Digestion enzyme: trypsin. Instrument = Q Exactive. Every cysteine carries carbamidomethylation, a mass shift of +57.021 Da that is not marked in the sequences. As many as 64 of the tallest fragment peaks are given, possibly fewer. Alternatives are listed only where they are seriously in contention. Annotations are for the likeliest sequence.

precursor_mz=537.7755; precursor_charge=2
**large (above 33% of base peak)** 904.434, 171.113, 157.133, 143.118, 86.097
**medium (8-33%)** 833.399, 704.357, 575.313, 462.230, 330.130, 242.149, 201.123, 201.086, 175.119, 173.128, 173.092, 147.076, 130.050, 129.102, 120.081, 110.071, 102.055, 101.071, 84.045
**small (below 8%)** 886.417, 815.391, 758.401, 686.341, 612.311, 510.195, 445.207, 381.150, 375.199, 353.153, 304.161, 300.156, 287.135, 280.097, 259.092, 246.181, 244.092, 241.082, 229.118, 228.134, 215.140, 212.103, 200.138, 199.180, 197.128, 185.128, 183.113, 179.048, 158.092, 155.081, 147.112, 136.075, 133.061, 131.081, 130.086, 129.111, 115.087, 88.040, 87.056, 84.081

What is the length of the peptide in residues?
10 residues in total.

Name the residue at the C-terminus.
The residue is arginine (R).

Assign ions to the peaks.
ion	m/z
y1	175.119
y2	304.161
y3	375.199
y4	462.230
y5	575.313
y6	704.357
y7	833.399
y8	904.434
b2	171.113
b3	242.149
y1-NH3	158.092
y2-NH3	287.135
y4-NH3	445.207
y6-H2O	686.341
y7-H2O	815.391
y8-H2O	886.417
a2	143.118
internal AE-CO	173.092
internal LS-CO	173.128
internal LS-H2O	183.113
internal AE	201.086
internal LS	201.123
internal EE-H2O	241.082
internal EE	259.092
internal VAE	300.156
internal AEE	330.130
imm. E-H2O	84.045
imm. L/I	86.097
imm. E	102.055

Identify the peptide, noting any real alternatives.
- AVAEELSAER: 0.99

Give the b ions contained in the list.
b2 and b3.

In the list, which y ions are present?
y1, y2, y3, y4, y5, y6, y7 and y8.

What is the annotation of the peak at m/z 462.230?
The peak at m/z 462.230 is y4: the last 4 residues (SAER), charge 1+.

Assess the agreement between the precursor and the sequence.
The m/z calculates to 537.7749, so the error is +1.1 ppm.